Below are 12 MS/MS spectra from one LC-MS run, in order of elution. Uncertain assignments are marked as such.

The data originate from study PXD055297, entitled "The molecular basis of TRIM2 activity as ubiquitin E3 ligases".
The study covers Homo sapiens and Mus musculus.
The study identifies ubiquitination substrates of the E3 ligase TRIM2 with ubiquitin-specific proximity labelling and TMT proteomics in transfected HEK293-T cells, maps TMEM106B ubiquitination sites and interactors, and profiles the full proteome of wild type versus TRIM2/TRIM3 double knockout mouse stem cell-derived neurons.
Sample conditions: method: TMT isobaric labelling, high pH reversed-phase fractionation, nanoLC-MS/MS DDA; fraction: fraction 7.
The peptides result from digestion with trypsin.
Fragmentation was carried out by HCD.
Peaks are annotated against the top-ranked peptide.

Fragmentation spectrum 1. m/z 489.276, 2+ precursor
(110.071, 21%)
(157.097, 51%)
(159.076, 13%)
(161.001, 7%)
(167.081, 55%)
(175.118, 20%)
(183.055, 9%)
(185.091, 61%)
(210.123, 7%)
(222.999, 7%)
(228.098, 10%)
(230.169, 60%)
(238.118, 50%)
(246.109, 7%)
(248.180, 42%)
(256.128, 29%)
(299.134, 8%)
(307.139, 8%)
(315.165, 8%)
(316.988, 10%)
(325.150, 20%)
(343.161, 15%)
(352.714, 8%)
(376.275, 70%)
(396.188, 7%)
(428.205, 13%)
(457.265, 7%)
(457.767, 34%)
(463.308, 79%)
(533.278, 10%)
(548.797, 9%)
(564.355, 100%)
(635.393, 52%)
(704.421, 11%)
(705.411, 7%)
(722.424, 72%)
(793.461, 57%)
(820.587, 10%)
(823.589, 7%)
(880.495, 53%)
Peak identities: none
Rank 1: no reliable match

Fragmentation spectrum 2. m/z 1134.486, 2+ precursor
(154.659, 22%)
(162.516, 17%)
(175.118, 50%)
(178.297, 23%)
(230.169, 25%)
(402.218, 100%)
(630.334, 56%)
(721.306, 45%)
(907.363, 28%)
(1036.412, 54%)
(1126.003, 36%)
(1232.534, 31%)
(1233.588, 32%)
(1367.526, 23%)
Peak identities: y1 +R 175.118 | y7 721.306 | y9 +GE 907.363 | y10 +E 1036.412 | b2 +[+229.1629]-GD 402.218 | b4 +VE 630.334 | b10 1232.534 | cleaved tag 230.169
Rank 1: [+229.1629]-GDVEGSQSQDEGEGSGESER [90%]
PTMs: a TMT 6/10/11-plex tag on the N-terminus | Cleavages seen: 6 of 19

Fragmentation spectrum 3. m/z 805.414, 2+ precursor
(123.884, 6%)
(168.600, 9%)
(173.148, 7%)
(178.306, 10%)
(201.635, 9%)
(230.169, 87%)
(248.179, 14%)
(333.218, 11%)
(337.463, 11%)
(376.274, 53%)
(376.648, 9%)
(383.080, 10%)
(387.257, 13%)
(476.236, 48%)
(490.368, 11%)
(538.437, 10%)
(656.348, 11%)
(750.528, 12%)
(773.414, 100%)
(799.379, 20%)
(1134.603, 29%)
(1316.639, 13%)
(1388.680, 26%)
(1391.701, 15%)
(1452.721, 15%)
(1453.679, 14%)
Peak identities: none
Rank 1: not identified

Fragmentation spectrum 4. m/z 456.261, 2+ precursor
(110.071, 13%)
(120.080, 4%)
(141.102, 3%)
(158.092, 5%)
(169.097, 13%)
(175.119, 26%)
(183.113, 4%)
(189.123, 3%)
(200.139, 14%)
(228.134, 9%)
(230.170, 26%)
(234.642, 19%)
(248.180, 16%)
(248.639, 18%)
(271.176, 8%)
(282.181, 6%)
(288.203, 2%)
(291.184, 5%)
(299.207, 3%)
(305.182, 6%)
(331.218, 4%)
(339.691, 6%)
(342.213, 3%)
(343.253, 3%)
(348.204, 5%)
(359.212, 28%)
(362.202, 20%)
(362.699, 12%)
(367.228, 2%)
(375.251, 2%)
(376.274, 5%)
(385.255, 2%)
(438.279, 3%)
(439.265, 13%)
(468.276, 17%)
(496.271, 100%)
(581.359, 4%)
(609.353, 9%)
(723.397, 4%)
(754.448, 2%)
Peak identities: none
Rank 1: no confident match

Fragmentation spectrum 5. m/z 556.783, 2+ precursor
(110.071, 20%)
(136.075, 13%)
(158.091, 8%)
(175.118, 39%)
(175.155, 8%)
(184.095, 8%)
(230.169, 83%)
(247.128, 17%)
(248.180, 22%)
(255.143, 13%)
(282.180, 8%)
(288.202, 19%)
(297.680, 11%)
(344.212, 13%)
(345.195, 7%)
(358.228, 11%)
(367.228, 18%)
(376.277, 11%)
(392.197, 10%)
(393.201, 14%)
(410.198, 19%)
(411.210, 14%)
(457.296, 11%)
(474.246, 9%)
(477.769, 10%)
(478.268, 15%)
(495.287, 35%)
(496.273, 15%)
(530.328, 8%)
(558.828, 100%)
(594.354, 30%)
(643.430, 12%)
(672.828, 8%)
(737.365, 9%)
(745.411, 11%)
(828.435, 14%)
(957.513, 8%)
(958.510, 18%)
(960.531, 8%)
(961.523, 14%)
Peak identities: none
Rank 1: not identified

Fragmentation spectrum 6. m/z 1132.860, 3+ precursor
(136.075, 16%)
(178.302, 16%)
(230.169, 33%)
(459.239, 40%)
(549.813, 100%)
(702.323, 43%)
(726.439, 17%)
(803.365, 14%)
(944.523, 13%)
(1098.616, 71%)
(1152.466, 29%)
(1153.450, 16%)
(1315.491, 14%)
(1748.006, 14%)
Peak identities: none
Rank 1: unknown

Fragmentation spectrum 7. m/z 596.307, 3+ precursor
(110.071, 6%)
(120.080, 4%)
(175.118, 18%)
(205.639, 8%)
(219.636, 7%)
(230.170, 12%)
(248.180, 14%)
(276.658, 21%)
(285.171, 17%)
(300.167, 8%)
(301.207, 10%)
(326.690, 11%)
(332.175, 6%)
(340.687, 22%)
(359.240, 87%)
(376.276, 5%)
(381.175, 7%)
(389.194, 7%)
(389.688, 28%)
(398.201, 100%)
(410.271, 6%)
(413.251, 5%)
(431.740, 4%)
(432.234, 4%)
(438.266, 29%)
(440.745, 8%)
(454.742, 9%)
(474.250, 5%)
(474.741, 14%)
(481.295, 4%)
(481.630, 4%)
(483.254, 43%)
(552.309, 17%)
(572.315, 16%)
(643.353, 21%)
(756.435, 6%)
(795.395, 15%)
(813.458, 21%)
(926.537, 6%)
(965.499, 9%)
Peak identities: none
Rank 1: unassigned

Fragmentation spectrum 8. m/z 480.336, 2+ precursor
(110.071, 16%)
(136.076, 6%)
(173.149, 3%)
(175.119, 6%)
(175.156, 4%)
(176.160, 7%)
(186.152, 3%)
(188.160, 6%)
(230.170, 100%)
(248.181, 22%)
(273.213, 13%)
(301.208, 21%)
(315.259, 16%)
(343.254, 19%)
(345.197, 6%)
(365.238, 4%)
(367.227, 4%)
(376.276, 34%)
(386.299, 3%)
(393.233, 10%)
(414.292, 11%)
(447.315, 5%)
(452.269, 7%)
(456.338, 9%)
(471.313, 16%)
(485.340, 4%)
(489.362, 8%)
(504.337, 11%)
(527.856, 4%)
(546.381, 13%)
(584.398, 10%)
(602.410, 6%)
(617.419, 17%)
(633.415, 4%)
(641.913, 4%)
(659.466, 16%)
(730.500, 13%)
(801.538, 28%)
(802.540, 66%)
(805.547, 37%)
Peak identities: none
Rank 1: unassigned

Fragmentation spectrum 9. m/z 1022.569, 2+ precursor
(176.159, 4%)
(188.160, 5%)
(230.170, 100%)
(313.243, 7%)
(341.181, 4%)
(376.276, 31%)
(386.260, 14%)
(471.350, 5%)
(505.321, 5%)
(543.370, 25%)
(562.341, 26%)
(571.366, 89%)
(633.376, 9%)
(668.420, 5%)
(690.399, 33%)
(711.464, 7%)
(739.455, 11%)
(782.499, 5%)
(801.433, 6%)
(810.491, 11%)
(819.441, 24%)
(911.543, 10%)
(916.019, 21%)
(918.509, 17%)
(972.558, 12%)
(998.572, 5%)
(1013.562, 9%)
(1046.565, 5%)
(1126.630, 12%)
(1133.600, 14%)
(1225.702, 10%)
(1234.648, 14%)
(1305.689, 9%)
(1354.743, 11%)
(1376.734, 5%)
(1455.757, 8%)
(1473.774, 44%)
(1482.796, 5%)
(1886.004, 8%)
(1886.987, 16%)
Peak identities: none
Rank 1: not identified

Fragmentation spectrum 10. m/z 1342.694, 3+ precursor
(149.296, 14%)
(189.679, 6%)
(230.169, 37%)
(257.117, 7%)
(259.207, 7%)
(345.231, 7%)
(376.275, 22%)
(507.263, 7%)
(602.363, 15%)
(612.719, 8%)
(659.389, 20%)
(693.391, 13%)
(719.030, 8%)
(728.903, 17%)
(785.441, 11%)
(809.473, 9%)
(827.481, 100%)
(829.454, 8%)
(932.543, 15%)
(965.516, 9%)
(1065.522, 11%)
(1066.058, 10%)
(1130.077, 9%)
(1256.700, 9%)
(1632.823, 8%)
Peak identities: y1 +K[+229.1629] 376.275 | y3 +PE 602.363 | y4 +G 659.389 | y6 +PA 827.481 | b4 932.543 | b7 +PQV 1256.700 | b8^2 +E 693.391 | b9^2 +A 728.903 | b10^2 +L 785.441 | b14^2 965.516 | b17^2 +AEE 1130.077 | y6-H2O 809.473 | cleaved tag 230.169
Rank 1: [+229.1629]-ESEK[+229.1629]PQVEALSSEGAEEPSSSPEVSAVPAGPEK[+229.1629] [90%]
PTMs: a TMT 6/10/11-plex tag on the N-terminus, a TMT 6/10/11-plex tag on K4 and a TMT 6/10/11-plex tag on K33 | Cleavages seen: 11 of 32

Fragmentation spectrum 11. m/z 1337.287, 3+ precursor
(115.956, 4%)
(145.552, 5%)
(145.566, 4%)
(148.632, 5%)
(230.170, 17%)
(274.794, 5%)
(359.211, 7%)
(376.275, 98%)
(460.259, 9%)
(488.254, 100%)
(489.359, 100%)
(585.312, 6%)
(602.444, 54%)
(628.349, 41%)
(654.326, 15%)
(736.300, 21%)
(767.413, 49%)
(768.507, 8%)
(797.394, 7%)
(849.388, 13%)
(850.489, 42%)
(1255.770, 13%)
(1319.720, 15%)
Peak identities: none
Rank 1: unknown

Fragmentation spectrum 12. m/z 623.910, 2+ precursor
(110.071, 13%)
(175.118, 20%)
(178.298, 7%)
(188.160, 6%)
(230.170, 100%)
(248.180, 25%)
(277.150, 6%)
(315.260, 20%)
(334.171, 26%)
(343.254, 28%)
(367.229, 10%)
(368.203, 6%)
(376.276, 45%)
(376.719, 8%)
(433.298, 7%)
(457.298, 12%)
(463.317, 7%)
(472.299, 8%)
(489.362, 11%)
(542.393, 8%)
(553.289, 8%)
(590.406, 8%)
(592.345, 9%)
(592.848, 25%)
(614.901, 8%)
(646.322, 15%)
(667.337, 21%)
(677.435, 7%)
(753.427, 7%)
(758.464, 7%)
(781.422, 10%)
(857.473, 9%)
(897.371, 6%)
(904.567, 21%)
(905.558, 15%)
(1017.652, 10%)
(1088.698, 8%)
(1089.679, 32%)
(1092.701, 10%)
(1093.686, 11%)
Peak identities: y1 +K[+229.1629] 376.276 | y2 +L 489.362 | y3 +T 590.406 | y4 +S 677.435 | y6 +NL 904.567 | b1 +[+229.1629]-I 343.254 | b2 +N 457.298 | b5 +LST 758.464 | a1 315.260 | a3 542.393 | precursor-H2O^2 614.901 | cleaved tag 230.170
Rank 1: [+229.1629]-INLSTLK[+229.1629] [85%]
PTMs: a TMT 6/10/11-plex tag on the N-terminus and a TMT 6/10/11-plex tag on K7 | Cleavages seen: 6 of 6